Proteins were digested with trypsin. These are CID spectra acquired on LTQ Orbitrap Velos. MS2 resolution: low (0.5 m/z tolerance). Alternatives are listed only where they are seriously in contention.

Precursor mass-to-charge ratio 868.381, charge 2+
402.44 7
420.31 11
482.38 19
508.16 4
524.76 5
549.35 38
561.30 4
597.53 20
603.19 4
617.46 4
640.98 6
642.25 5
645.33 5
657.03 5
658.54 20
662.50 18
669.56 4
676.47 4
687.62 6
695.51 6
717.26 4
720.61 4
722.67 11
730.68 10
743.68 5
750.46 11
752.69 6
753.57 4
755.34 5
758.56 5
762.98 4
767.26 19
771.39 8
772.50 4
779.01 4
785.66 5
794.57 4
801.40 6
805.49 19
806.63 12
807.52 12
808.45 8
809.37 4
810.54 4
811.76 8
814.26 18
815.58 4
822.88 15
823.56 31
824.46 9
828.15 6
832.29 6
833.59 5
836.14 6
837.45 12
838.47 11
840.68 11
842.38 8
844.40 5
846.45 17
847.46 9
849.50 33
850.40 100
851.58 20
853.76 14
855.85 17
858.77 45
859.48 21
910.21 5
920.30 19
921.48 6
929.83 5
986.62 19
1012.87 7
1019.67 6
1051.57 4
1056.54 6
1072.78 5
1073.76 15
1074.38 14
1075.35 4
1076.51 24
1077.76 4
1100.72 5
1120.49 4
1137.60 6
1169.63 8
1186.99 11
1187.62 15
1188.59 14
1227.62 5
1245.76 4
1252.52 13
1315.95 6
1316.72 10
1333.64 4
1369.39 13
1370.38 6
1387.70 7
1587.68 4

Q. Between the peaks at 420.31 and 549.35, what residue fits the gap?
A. They sit 129.04 apart, and that matches glutamate (E) (residue mass 129.04).

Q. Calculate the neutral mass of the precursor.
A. The expression (m/z − 1.00728) × 2 evaluates to 1734.747 Da.

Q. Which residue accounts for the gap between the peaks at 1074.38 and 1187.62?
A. A gap of 113.24 fits leucine or isoleucine (L/I), residue mass 113.08.

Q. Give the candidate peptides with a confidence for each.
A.
1. DSC(+57.02)QGDSGGPIIEASSR, probability 99%

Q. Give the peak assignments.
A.
y_4 420.31
y_5 549.35
y_6 662.50
b_7 750.46
b_8 807.52
b_8+i 808.45
b_9-H2O 846.45
b_9-H2O+i 847.46
precursor-H2O²⁺ 859.48
y_10 986.62
y_11 1073.76
b_11 1074.38
b_11+i 1075.35
b_12-H2O 1169.63
b_12 1187.62
y_13-H2O 1227.62
y_13 1245.76
b_13 1316.72
b_14 1387.70

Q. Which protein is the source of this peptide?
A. Trypsin like protein (HYQ45_000989, A0A8I3A316), residues 205 to 221 (not unique: other genes encoding it, 2).